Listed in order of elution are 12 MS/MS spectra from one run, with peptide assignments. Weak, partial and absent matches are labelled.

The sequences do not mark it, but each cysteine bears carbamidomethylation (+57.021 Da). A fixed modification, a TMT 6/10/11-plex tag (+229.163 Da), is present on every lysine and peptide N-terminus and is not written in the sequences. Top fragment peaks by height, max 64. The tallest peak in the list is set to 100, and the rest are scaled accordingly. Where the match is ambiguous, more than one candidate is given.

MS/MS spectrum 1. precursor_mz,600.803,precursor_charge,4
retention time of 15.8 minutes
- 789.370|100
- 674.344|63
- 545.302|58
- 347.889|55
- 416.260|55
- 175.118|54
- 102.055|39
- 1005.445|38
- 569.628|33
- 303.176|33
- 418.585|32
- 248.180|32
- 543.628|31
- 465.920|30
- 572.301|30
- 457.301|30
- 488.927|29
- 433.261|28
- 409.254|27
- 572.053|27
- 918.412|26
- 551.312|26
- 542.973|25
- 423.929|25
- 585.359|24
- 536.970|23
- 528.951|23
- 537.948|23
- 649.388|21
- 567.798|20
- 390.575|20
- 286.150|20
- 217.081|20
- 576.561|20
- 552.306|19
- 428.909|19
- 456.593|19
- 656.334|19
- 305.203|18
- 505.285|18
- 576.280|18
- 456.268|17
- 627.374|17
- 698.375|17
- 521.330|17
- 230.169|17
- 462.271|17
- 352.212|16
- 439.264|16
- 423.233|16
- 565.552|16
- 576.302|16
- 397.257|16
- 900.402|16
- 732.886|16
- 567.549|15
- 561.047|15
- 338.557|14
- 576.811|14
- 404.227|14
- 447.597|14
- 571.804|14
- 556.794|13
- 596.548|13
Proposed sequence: RKTS[Phospho]QAGQSEDEELQR (fairly confident) / RKT[Phospho]SQAGQSEDEELQR (doubtful)
Explained intensity: 49%
Bond coverage: 10 of 15
Taxon: Danio rerio
Stretches of unproven order: R1-A6
Peaks accounted for (first sequence): immonium E 102.06, y1 175.12, int SE 217.08, tag ion 230.17, y2-NH3 286.15, y2 303.18, b6+++ 404.23, y3 416.26, b7+++ 423.23, b4-H3PO4++ 457.30, b8+++ 465.92, b5-H3PO4++ 521.33, b10+++ 537.95, y4 545.30, precursor-H3PO4++++ 576.30, b7-H3PO4++ 585.36, precursor-NH3++++ 596.55, b8-H3PO4++ 649.39, y5-H2O 656.33, y5 674.34, b8++ 698.38, b9-H2O++ 732.89, y6 789.37, y7-H2O 900.40, y7 918.41, y8 1005.45

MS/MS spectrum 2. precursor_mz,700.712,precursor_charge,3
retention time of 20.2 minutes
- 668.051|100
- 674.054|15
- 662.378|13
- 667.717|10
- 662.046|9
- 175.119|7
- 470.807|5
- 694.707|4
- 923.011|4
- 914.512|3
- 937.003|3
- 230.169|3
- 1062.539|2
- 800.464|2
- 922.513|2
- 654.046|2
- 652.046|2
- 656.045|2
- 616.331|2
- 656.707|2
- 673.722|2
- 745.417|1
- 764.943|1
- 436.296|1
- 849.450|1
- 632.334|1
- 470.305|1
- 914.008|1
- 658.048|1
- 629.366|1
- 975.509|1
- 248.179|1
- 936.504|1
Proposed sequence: RKQS[Phospho]STEISAAVER (confident)
Explained intensity: 66%
Bond coverage: 7 of 13
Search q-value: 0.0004
Taxon: Danio rerio
Stretches of unproven order: R1-Q3, T6-E7, S9-A11, V12-E13
Peaks accounted for: y1 175.12, tag ion 230.17, b3++ 436.30, b4-H3PO4++ 470.81, b7-H3PO4++ 629.37, y6 632.33, precursor-H3PO4+++ 668.05, precursor-H2O+++ 694.71, y7 745.42, b10-H3PO4++ 764.94, b11-H3PO4++ 800.46, b11++ 849.45, b13-H3PO4++ 914.51, y9 975.51, y10 1062.54

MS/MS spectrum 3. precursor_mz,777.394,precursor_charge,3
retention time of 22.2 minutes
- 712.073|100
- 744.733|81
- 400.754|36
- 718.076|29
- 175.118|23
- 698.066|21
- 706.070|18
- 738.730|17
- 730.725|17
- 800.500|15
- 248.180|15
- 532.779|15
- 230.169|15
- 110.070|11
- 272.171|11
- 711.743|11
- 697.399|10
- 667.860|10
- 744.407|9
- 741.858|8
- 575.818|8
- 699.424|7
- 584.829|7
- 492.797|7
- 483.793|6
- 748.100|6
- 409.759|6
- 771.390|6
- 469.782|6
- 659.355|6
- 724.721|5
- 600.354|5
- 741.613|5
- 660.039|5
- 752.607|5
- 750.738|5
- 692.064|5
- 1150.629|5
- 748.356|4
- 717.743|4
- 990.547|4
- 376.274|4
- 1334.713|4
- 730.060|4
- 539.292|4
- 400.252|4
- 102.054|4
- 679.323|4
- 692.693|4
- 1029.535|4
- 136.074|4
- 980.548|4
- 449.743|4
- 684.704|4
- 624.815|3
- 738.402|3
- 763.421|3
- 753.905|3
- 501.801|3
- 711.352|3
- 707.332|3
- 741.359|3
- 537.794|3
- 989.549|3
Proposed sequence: SGKS[Phospho]PSPSPTS[Phospho]PASLRR (tentative) / SGKS[Phospho]PSPS[Phospho]PTSPASLRR (doubtful) / SGKS[Phospho]PS[Phospho]PSPTSPASLRR (doubtful) / SGKS[Phospho]PSPSPT[Phospho]SPASLRR (doubtful)
Peaks accounted for (first sequence): y1 175.12, tag ion 230.17, b4-H3PO4++ 400.75, b4++ 449.74, b6-H3PO4++ 492.80, b6-H2O++ 532.78, y11-H3PO4++ 575.82, b8-H3PO4++ 584.83, y11++ 624.82, y13-H3PO4++ 667.86, y6 699.42, precursor-H3PO4+++ 744.73, precursor-H2O+++ 771.39, b4-H3PO4 800.50, b16-H3PO4++ 1029.54, y11-H3PO4 1150.63, y13-H3PO4 1334.71

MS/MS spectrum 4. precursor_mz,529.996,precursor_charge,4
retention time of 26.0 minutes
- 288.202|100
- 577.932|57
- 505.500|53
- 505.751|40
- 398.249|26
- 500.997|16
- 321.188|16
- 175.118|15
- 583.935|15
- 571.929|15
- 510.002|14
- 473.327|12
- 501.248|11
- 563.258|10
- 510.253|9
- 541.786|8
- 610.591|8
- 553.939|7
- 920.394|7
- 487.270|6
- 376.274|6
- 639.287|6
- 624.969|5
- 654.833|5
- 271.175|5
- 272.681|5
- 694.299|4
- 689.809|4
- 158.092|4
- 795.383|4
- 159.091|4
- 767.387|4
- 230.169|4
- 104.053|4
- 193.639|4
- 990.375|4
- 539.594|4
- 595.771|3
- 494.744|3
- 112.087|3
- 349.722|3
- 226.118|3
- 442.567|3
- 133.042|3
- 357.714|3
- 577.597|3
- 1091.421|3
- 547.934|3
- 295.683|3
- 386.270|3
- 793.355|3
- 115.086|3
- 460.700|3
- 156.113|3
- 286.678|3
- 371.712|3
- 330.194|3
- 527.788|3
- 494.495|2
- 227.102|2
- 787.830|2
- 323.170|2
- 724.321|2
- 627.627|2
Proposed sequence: RWS[Phospho]TSGGRPEMCDLR (fairly confident) / RWST[Phospho]SGGRPEMCDLR (doubtful)
Explained intensity: 53%
Bond coverage: 10 of 14
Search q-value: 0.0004
Taxon: Danio rerio
Stretches of unproven order: G6-R8, P9-E10, C12-D13
Peaks accounted for (first sequence): immonium M 104.05, immonium R-NH3 112.09, immonium C(cam) 133.04, y1-NH3 158.09, immonium W 159.09, y1 175.12, b1++ 193.64, int PE 227.10, tag ion 230.17, y2-NH3 271.18, b2++ 286.68, y2 288.20, b3-H3PO4++ 321.19, b4-H3PO4++ 371.71, b1 386.27, y7++ 460.70, precursor-H3PO4++++ 505.50, precursor-H3PO4++++ iso1 505.75, y4 563.26, y10++ 595.77, b13+++ 610.59, y11++ 639.29, y12++ 689.81, y5 694.30, y13-H3PO4++ 724.32, y7 920.39

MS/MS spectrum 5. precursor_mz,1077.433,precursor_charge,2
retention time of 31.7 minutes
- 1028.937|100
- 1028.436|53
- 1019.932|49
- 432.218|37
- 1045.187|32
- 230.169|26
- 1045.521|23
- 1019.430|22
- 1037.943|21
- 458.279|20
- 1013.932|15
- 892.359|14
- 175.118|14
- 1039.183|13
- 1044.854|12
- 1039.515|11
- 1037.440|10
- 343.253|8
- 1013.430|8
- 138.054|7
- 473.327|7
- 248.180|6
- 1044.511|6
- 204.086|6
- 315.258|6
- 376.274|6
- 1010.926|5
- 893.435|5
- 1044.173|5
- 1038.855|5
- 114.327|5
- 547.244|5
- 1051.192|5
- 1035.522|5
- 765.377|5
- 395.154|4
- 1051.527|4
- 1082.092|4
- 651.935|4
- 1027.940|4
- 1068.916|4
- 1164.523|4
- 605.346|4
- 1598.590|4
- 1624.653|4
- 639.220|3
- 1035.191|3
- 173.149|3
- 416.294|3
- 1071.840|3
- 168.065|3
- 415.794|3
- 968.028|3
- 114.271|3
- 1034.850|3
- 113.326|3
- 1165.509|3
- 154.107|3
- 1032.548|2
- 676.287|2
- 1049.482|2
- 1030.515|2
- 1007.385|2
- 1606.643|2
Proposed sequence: IDFCQS[Phospho]SDSEEDGAER (tentative) / IDFCQSS[Phospho]DSEEDGAER (tentative)
Taxon: Danio rerio
Peaks accounted for (first sequence): y1 175.12, tag ion 230.17, a1 315.26, b1 343.25, y4 432.22, b2 458.28, y5 547.24, b3 605.35, y6 676.29, b4 765.38, y8 892.36, b5 893.44, y9 1007.39, precursor-H3PO4++ 1028.44, precursor-H3PO4++ iso1 1028.94, b7-H3PO4 1049.48, precursor-NH3++ 1068.92, b8-H3PO4 1164.52, y14-H3PO4 1598.59, b12-H3PO4 1624.65

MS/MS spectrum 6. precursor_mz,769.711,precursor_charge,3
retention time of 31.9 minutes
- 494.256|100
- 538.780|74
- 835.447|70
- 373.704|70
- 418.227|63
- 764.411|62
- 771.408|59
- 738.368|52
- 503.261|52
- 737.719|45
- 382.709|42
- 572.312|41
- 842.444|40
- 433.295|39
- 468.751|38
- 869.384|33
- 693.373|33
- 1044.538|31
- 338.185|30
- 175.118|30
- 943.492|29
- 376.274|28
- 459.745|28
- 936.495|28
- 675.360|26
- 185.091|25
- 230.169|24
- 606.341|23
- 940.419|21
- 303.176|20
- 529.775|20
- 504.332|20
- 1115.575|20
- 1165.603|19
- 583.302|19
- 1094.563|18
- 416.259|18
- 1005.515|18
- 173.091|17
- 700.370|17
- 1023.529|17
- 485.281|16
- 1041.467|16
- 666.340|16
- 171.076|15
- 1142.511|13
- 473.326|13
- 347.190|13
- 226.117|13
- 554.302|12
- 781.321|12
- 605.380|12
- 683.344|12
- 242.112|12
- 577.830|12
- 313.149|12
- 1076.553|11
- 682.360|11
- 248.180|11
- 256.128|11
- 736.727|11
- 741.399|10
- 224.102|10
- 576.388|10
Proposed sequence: TFQSAATSAATTAAQSS[Phospho]LQR (fairly confident)
Explained intensity: 45%
Bond coverage: 14 of 19
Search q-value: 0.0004
Taxon: Danio rerio
Stretches of unproven order: T1-Q3, A14-S17
Peaks accounted for: int AT 173.09, y1 175.12, tag ion 230.17, y2 303.18, y3 416.26, y4-H3PO4 485.28, y5-H3PO4 572.31, b3 606.34, b4-H2O 675.36, b4 693.37, y6-H3PO4 700.37, b5 764.41, y7-H3PO4 771.41, y6-NH3 781.32, b6 835.45, y8-H3PO4 842.44, y7 869.38, b7 936.50, y8 940.42, y9-H3PO4 943.49, b8-H2O 1005.52, b8 1023.53, y9 1041.47, y10-H3PO4 1044.54, b9-H2O 1076.55, b9 1094.56, y11-H3PO4 1115.58, y10 1142.51, b10 1165.60

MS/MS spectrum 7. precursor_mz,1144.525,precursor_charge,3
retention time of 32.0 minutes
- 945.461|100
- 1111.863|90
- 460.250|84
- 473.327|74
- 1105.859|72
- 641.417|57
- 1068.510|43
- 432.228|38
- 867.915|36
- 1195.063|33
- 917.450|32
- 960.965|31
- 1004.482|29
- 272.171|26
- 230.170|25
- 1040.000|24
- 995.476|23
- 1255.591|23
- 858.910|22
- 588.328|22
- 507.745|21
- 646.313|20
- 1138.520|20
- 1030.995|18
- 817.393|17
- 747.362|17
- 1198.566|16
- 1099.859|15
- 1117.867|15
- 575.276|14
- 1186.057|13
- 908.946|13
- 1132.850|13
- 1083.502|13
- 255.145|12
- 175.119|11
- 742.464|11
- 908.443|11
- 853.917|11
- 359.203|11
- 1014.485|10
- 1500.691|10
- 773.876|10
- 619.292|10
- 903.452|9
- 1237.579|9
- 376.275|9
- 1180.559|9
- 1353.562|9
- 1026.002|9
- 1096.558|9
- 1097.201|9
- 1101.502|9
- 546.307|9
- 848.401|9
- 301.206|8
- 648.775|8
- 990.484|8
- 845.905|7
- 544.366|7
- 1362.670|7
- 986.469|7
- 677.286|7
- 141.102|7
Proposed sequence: SDRPPWYSSGPSSTVSSAGPSS[Phospho]PTTADTSPR (confident)
Explained intensity: 69%
Bond coverage: 20 of 30
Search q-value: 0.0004
Taxon: Danio rerio
Stretches of unproven order: S1-D2, P4-G10, P11-S12, P20-S22
Peaks accounted for: y1 175.12, tag ion 230.17, y2-NH3 255.15, y2 272.17, y3 359.20, b2 432.23, y4 460.25, y10-H3PO4++ 507.75, y5 575.28, b3 588.33, y6 646.31, y12++ 648.78, y13++ 677.29, y7 747.36, b12++ 773.88, b13++ 817.39, y8 848.40, b14-H2O++ 858.91, b14++ 867.92, b15-H2O++ 908.44, b15-H2O++ iso1 908.95, b15++ 917.45, y9 945.46, b16++ 960.97, y21-H3PO4++ 986.47, b17-H2O++ 995.48, b17++ 1004.48, y10-H3PO4 1014.49, b18-H2O++ 1031.00, b18++ 1040.00, b19++ 1068.51, precursor-H3PO4+++ 1111.86, precursor-H2O+++ 1138.52, b22-H3PO4++ 1195.06, y12-H3PO4 1198.57, y13-H3PO4 1255.59, y13 1353.56, b10 1362.67

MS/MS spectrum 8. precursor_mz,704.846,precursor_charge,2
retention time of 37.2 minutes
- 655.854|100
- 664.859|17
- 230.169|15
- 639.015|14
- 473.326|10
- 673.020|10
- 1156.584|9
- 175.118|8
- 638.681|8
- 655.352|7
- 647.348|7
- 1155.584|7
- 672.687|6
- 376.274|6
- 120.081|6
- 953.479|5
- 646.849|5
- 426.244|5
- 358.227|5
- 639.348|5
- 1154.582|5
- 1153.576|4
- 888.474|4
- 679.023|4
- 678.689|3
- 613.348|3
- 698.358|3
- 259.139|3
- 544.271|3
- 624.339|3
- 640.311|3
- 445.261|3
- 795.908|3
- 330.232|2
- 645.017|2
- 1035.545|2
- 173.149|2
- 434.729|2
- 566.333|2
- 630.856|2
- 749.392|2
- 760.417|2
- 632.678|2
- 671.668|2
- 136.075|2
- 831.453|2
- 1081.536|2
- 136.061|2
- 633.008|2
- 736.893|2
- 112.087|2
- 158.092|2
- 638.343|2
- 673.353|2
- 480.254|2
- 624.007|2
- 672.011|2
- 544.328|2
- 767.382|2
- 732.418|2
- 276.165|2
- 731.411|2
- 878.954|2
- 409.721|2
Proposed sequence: QSVS[Phospho]FAGFTR (confident)
Explained intensity: 49%
Bond coverage: 7 of 9
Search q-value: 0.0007
Stretches of unproven order: F5-A6, G7-F8
Peaks accounted for: immonium R-NH3 112.09, immonium F 120.08, y1-NH3 158.09, y1 175.12, tag ion 230.17, y2-NH3 259.14, y2 276.17, a1 330.23, b1 358.23, b2 445.26, y4 480.25, b3 544.33, b4-H3PO4 613.35, precursor-H3PO4++ 655.85, y6 698.36, b5-H3PO4 760.42, y7-H3PO4 767.38, b6-H3PO4 831.45, b7-H3PO4 888.47, y9-H3PO4 953.48, b8-H3PO4 1035.55

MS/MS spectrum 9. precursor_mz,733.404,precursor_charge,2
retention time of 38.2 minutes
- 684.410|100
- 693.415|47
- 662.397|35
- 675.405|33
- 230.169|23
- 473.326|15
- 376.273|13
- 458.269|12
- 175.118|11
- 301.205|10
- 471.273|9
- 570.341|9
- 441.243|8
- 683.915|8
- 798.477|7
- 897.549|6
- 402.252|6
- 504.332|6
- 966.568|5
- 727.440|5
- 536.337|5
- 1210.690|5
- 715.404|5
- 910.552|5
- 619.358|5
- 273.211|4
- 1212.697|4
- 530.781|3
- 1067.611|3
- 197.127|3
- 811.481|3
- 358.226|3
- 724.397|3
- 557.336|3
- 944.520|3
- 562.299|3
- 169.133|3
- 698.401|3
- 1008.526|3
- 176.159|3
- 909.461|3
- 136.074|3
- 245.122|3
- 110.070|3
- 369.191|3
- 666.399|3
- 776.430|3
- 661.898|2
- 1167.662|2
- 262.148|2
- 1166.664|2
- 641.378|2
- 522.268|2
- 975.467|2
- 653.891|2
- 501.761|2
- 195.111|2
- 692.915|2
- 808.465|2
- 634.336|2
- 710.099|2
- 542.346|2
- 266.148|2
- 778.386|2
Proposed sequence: ATS[Phospho]VAGLVPVSR (confident)
Explained intensity: 51%
Bond coverage: 9 of 11
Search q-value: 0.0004
Taxon: Danio rerio
Stretches of unproven order: G6-L7, P9-V10
Peaks accounted for: int VP-CO 169.13, y1 175.12, int VP 197.13, tag ion 230.17, y2-NH3 245.12, y2 262.15, a1 273.21, b1 301.21, b2 402.25, y4-NH3 441.24, y4 458.27, b3-H3PO4 471.27, y5 557.34, b4-H3PO4 570.34, b5-H3PO4 641.38, precursor-H3PO4++ 684.41, b6-H3PO4 698.40, precursor-H2O++ 724.40, y7 727.44, y8 798.48, b7-H3PO4 811.48, y9 897.55, b7 909.46, b8-H3PO4 910.55, y10-H3PO4 966.57, b8 1008.53, y11-H3PO4 1067.61

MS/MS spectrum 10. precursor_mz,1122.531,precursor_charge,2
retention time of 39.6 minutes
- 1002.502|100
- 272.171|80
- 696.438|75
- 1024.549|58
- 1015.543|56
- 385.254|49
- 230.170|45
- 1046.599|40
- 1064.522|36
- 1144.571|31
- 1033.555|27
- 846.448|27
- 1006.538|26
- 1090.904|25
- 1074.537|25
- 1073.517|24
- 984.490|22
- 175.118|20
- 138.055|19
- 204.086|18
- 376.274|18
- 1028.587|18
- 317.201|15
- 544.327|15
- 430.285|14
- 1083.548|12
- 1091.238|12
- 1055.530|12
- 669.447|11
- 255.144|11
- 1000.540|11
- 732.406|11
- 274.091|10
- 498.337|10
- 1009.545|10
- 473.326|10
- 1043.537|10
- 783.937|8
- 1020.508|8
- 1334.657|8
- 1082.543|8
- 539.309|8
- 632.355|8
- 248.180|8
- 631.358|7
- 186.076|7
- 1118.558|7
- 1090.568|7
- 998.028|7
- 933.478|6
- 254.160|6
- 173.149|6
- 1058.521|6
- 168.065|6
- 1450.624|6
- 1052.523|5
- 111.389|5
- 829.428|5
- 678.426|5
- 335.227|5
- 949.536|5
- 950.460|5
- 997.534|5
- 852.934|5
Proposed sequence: SLNSTNSS[Phospho]PPSS[Phospho]PTLIPR (fairly confident) / SLNSTNSS[Phospho]PPS[Phospho]SPTLIPR (doubtful)
Explained intensity: 50%
Bond coverage: 14 of 17
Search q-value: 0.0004
Taxon: Danio rerio
Stretches of unproven order: S11-S12, P13-T14
Peaks accounted for (first sequence): y1 175.12, tag ion 230.17, y2-H2O 254.16, y2-NH3 255.14, y2 272.17, b1 317.20, y3 385.25, b2 430.29, y4 498.34, b3 544.33, b4 631.36, y6-H2O 678.43, y6 696.44, b5 732.41, b6-NH3 829.43, b6 846.45, b7 933.48, y9-H3PO4 949.54, y8 950.46, b8-H3PO4 1002.50, y10-H3PO4 1046.60, y10 1144.57, b12-H3PO4 1450.62

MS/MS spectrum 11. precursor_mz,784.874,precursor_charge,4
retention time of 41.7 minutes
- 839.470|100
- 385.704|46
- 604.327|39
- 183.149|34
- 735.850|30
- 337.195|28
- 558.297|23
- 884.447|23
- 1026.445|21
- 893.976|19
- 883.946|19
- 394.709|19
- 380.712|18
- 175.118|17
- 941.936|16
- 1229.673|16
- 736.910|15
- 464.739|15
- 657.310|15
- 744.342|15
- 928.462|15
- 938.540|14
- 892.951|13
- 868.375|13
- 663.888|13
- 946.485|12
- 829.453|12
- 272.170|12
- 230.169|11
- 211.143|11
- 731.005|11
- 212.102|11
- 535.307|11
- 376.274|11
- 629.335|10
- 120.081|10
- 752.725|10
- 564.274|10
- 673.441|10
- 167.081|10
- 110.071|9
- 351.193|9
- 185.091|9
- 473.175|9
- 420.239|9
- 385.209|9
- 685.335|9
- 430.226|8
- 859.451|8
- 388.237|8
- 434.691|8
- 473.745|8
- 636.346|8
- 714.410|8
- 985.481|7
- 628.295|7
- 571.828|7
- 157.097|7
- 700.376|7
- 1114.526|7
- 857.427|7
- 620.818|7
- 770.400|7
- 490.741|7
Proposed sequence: SAFS[Phospho]PSASPLPNSTSS[Phospho]PGHVPLAPNTAR (tentative) / SAFS[Phospho]PSASPLPNS[Phospho]TSSPGHVPLAPNTAR (doubtful) / SAFS[Phospho]PSASPLPNSTS[Phospho]SPGHVPLAPNTAR (doubtful) / SAFS[Phospho]PSASPLPNST[Phospho]SSPGHVPLAPNTAR (doubtful)
Taxon: Danio rerio
Peaks accounted for (first sequence): immonium H 110.07, immonium F 120.08, y1 175.12, tag ion 230.17, b2 388.24, y8++ 420.24, b3 535.31, y5 558.30, b4-H3PO4 604.33, y18+++ 628.30, y6 629.34, y8 839.47, b7-H3PO4 859.45, b6-H2O 868.38, y18-H3PO4++ 892.95, y9 938.54, y18++ 941.94, b8-H3PO4 946.49, b8-H2O 1026.45, y12 1229.67

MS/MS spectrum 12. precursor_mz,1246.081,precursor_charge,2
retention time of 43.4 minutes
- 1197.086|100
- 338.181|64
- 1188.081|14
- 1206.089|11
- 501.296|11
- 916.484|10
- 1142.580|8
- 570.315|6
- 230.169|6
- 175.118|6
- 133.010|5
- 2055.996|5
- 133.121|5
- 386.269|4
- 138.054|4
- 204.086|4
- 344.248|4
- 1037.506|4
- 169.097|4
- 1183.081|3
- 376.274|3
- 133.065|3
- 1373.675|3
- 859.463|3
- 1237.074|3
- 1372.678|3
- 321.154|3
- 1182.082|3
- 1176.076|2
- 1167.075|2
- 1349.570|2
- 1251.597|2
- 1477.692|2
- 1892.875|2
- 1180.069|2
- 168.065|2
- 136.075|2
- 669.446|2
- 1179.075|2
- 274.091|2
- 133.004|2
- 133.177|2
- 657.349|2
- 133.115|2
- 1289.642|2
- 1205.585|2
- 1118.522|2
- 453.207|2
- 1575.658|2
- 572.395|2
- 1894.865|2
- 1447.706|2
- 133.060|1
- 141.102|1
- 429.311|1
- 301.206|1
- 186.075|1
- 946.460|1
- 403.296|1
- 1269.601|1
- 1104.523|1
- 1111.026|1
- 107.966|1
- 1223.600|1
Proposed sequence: RDS[Phospho]SSAMSAFPEGPPVLDYR (leaning) / RDSS[Phospho]SAMSAFPEGPPVLDYR (doubtful) / RDSSS[Phospho]AMSAFPEGPPVLDYR (doubtful)
Taxon: Danio rerio
Peaks accounted for (first sequence): immonium Y 136.08, y1 175.12, tag ion 230.17, y2-NH3 321.15, y2 338.18, b1 386.27, y3 453.21, b2 501.30, b3-H3PO4 570.32, b4-H3PO4 657.35, y7 859.46, y8 916.48, b7-H3PO4 946.46, b9-H3PO4 1104.52, y10 1142.58, precursor-H3PO4++ 1197.09, precursor-H2O++ 1237.07, b10-H3PO4 1251.60, y11 1289.64, b10 1349.57, y13 1447.71, b12-H3PO4 1477.69, b12 1575.66, y18-H3PO4 1892.88, b18-H3PO4 2056.00

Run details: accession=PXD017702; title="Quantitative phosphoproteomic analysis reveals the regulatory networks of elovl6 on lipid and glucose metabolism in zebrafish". The sample analysed here came from Danio rerio. Sample conditions: material: liver; extract: IMAC phosphopeptide enrichment; tmt mix: wild type and elovl6 knockout livers. Enzyme used for proteolysis: trypsin. How were the spectra acquired? On Q Exactive Plus, using HCD.